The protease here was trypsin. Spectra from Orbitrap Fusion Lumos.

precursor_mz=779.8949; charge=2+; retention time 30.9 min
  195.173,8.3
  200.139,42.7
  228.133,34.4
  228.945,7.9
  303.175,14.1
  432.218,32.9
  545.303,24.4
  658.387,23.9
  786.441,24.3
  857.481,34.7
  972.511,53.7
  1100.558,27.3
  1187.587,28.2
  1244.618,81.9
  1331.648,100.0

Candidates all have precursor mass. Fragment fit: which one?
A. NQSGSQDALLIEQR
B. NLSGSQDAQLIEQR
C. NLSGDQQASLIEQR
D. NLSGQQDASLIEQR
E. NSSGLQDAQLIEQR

B, peptide NLSGSQDAQLIEQR.

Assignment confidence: confident
Fragment ions: y12 (1331.648), y11 (1244.618), y8 (972.511), a2 (200.139), y7 (857.481), b2 (228.133), y3 (432.218), y10 (1187.587), y9 (1100.558), y4 (545.303), y6 (786.441), y5 (658.387), y2 (303.175)